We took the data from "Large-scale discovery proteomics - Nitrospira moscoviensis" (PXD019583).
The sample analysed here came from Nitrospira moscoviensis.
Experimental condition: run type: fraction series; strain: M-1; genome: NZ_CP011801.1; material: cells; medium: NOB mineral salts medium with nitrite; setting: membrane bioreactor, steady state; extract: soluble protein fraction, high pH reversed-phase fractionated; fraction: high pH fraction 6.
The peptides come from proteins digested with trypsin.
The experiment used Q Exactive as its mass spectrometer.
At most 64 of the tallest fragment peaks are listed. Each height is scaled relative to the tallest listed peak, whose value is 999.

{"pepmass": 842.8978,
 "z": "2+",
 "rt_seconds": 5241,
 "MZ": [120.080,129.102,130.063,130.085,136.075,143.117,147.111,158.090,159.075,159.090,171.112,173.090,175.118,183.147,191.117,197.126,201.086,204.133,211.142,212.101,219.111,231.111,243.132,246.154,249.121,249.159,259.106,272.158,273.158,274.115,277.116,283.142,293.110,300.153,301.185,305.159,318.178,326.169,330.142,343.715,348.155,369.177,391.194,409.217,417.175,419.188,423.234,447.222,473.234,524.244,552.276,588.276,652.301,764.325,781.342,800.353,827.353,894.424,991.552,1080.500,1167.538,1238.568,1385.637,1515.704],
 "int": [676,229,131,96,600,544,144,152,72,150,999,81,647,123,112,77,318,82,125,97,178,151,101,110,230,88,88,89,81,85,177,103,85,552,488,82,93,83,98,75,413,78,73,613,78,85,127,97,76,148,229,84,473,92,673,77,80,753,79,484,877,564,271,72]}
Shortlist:
1. VAEFASWLEQDYAR | almost certain, 99%
Mods: none
Share of listed intensity explained: 77%
Source protein: histidine kinase (NITMOv2_4540, A0A0K2GJ87)
Position in protein: 458-471
Neutral mass: 1683.781 Da
Stretches of unproven order: V1-A2
What each peak is: 175.118 y(1) +R, 246.154 y(2) +A, 409.217 y(3) +Y, 524.244 y(4) +D, 652.301 y(5) +Q, 781.342 y(6) +E, 894.424 y(7) +L, 1080.500 y(8) +W, 1167.538 y(9) +S, 1238.568 y(10) +A, 1385.637 y(11) +F, 171.112 b(2) +VA, 300.153 b(3) +E, 447.222 b(4) +F, 158.090 y(1)-NH3, 764.325 y(6)-NH3, 143.117 a(2), 272.158 a(3), 159.075 internal-AS, 173.090 internal-AE-CO, 191.117 internal-FA-CO, 201.086 internal-AE, 219.111 internal-FA, 243.132 internal-LE, 249.121 internal-EF-CO, 259.106 internal-EF-H2O, 274.115 internal-SW, 277.116 internal-EF, 330.142 internal-AEF-H2O, 348.155 internal-AEF, 419.188 internal-AEFA, 120.080 imm F, 136.075 imm Y, 159.090 imm W